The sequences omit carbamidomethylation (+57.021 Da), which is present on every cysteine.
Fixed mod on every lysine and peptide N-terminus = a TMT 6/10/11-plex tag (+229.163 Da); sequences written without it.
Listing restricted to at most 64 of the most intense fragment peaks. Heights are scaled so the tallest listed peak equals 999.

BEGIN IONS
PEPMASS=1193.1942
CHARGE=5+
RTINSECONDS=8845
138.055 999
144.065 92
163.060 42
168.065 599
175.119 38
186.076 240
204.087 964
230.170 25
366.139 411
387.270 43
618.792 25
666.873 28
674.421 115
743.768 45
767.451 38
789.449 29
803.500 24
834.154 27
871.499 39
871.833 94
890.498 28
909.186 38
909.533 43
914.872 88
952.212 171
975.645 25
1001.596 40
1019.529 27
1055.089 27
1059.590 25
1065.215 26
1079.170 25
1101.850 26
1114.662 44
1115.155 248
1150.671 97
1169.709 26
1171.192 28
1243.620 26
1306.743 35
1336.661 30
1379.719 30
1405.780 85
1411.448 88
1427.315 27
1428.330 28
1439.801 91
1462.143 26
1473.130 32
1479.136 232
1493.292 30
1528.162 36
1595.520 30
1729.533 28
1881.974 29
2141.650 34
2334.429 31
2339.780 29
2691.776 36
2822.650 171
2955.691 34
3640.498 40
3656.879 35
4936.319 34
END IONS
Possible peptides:
* ESKPLTAQQTTKLDAPTNLQFVNETDSTVLVR with an N-glycan of about 1728 Da, composition not settled, taking the precursor as the M+2 isotope peak (prob. 90%)
Precursor neutral mass: 5960.935 Da
Peak annotations:
- ox HexNAc fragment, 138.055
- ox HexNAc fragment, 144.065
- ox HexNAc-2H2O, 168.065
- y1, 175.119
- ox HexNAc-H2O, 186.076
- ox HexNAc, 204.087
- tag ion, 230.170
- ox HexHexNAc, 366.139
- y3, 387.270
- y6, 674.421
- b14+++, 743.768
- b15+++, 767.451
- y7, 789.449
- b3, 803.500
- b18+++, 871.499
- b18+++ iso1, 871.833
- y8, 890.498
- b19+++, 909.186
- y9, 1019.529
- b14++, 1115.155
- b15++, 1150.671
- b18++, 1306.743
- y12, 1379.719
- Y0+++, 1411.448
- b20++, 1427.315
- Y1+++, 1479.136
- Y2+Fuc+++, 1595.520

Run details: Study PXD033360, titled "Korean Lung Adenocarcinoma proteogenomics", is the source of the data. Material from Homo sapiens was analysed. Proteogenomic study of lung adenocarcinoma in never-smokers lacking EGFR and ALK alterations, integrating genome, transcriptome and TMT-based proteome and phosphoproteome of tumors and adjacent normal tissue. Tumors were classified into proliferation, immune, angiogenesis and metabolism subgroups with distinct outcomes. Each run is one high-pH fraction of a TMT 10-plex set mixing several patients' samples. The sample: material: lung tissue; clinical group: never-smoker lung adenocarcinoma without EGFR or ALK alteration; extract: tryptic peptides, high-pH reversed-phase fraction, global proteome; fraction: 18. The digesting enzyme was trypsin. Instrument used: Q Exactive. Fragmentation used: HCD.